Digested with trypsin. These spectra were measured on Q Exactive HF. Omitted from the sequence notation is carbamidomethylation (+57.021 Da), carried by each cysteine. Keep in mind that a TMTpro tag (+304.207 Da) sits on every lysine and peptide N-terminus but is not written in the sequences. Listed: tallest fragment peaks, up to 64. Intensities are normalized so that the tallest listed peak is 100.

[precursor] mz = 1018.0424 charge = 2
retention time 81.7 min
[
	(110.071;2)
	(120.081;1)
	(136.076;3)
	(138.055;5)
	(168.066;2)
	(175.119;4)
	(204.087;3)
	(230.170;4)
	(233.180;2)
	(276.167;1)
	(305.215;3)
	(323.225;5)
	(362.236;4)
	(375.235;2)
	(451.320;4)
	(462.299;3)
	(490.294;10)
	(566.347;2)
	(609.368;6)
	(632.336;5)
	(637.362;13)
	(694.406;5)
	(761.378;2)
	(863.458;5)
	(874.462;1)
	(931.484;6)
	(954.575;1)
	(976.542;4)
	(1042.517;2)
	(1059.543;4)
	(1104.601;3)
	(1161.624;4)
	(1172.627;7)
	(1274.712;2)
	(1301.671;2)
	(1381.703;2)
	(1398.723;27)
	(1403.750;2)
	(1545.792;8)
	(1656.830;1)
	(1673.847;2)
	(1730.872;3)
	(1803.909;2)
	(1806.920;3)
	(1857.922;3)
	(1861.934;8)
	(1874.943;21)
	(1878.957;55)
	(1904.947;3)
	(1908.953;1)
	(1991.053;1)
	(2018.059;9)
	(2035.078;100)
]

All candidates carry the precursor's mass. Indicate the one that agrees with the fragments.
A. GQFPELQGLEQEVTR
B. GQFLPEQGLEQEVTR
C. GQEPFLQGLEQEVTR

A
Series b and y, matched ions: 22 for A, 19 for B and 19 for C.

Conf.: 0.99
Identified fragments: 175.12 [y1], 276.17 [y2], 375.24 [y3], 632.34 [y5], 761.38 [y6], 874.46 [y7], 931.48 [y8], 1059.54 [y9], 1172.63 [y10], 1301.67 [y11], 1398.72 [y12], 1545.79 [y13], 1673.85 [y14], 362.24 [b1], 490.29 [b2], 637.36 [b3], 863.46 [b5], 976.54 [b6], 1104.60 [b7], 1161.62 [b8], 1274.71 [b9], 1403.75 [b10], 1042.52 [y9-NH3], 1381.70 [y12-NH3], 1656.83 [y14-NH3], 462.30 [a2], 609.37 [a3], 2035.08 [precursor], 120.08 [imm(F)], 305.22 [whole tag]